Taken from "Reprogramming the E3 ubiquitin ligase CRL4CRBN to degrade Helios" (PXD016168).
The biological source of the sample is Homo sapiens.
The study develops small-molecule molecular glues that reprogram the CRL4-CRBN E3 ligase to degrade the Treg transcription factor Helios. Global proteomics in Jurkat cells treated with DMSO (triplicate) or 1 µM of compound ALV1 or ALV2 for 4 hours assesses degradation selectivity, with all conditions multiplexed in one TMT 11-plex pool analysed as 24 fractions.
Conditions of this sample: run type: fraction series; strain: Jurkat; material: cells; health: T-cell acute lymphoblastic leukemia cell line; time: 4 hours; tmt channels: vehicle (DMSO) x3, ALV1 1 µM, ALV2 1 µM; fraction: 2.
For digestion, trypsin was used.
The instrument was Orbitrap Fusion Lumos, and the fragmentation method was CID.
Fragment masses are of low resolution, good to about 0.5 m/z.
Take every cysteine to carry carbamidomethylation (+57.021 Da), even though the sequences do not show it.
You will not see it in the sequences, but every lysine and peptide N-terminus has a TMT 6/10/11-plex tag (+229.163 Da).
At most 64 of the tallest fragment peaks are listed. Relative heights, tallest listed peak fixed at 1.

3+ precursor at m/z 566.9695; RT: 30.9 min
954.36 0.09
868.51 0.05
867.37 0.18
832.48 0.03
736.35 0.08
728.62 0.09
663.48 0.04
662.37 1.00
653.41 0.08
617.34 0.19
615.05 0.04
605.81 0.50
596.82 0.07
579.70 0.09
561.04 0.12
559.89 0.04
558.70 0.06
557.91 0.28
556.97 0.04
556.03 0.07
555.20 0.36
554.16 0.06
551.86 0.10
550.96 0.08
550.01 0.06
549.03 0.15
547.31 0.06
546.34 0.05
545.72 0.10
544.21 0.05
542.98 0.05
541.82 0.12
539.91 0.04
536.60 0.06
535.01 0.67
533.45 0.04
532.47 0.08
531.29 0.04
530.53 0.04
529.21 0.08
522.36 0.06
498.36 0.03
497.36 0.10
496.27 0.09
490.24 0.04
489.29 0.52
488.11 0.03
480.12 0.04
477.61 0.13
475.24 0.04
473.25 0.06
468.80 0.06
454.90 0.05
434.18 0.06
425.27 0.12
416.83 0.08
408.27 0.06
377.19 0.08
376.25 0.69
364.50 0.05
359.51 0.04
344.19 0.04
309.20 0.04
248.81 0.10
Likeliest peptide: NSMASM(ox)SQQLK [60%]; NSM(ox)ASMSQQLK [35%]
Same sequence; the site is what is uncertain.
Organism: Homo sapiens
Neutral mass: 1697.887 Da
Annotated peaks, taking the likeliest candidate:
y1 376.25
y2 489.29
y3 617.34
y3^2+ 309.20
y5 832.48
y5^2+ 416.83
b1 344.19
b6 867.37
b6^2+ 434.18
b7 954.36
b7^2+ 477.61
b8^2+ 541.82
b9^2+ 605.81
b10^2+ 662.37
b6-H2O^2+ 425.27
precursor-H2O^3+ 561.04
y1 13C 377.19
b6 13C 868.51